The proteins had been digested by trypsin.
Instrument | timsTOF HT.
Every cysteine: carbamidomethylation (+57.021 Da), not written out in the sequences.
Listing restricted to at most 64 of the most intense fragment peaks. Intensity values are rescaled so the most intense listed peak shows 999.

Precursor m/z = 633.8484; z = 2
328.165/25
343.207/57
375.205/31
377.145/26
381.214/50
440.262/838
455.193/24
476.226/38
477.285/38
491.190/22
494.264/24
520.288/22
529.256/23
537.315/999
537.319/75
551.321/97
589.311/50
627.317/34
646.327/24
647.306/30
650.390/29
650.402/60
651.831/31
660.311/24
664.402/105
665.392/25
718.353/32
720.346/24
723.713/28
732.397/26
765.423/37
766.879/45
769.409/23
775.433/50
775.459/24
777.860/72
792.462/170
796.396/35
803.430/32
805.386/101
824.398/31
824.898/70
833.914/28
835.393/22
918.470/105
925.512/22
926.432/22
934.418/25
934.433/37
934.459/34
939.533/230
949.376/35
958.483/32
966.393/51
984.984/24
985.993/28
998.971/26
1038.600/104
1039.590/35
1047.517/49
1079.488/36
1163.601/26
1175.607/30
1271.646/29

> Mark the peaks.
381.214 = y3+; 551.321 = y5+; 664.402 = y6+; 792.462 = y7+; 939.533 = y8+; 1038.600 = y9+; 328.165 = b3+; 775.433 = y7-NH3+

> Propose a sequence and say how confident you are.
NNVFQIGLAYK (prob. 0.99)
Apparently also in the isolation window: SMFNDNKEIGRFDLTDIPPAPR, charge 4, m/z 634.07; its peaks: 343.207 = y3+; 440.262 = y4+; 537.315 = y5+; 650.402 = y6+; 765.423 = y7+; 1079.488 = b9+